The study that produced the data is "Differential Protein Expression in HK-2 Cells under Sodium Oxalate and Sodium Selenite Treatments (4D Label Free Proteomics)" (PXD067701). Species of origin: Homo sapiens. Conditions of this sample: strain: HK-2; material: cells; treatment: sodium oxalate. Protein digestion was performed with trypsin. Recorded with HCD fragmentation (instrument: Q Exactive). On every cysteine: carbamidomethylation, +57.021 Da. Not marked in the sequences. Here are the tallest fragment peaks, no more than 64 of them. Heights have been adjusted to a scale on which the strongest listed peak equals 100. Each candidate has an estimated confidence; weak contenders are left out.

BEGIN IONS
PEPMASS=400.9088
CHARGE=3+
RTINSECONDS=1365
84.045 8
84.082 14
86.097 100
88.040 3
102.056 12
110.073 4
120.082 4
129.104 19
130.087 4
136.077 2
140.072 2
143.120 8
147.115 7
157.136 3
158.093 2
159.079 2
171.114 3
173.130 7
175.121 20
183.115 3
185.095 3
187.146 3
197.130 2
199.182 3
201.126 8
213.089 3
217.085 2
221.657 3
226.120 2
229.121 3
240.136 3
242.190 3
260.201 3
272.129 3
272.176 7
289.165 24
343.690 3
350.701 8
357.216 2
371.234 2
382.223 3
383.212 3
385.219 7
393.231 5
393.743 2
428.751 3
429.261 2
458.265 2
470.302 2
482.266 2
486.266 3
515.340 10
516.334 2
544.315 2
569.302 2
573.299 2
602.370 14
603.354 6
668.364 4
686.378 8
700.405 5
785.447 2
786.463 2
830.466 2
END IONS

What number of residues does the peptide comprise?
Its length is 11 residues.

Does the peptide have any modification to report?
No reportable modification.

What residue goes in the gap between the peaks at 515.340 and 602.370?
The observed gap, 87.030, agrees with the residue mass of serine (S), 87.032.

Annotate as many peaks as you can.
86.10 immonium L/I
88.04 immonium D
158.09 y1-NH3
159.08 internal SA
175.12 y1
201.13 a2
229.12 b2
371.23 internal VSAI
428.75 y8-NH3++
458.27 a5
486.27 b5
515.34 y4
544.32 y10++
602.37 y5
668.36 b7-H2O
686.38 b7

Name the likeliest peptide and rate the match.
IDVSAISNLIR (prob. 90%)

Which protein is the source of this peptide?
Phospholipid-transporting ATPase ABCA1 (ABCA1, O95477), residues 1178 to 1188.

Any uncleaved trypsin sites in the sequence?
No missed cleavages.

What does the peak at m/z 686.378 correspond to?
m/z 686.378 = b7; the first 7 residues (IDVSAIS), charge 1+.